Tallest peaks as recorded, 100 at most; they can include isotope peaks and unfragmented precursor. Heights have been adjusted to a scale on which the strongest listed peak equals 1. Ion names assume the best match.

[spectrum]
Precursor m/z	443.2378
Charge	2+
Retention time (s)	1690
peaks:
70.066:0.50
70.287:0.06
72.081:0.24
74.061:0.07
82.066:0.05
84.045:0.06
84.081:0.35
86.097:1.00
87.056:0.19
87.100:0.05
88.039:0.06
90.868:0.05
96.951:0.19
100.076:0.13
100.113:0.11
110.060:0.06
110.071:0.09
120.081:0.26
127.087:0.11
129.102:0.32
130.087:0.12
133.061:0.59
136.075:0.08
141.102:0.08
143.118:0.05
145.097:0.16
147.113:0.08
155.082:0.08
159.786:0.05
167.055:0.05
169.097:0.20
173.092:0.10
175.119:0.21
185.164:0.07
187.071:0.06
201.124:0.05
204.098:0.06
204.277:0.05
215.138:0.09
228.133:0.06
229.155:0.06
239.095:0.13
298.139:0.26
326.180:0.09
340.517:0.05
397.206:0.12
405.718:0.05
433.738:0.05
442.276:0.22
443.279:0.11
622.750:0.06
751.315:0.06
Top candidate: no confident match
Measured neutral mass: 884.461 Da

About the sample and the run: Digestion enzyme: trypsin. Note that fragmentation was by HCD.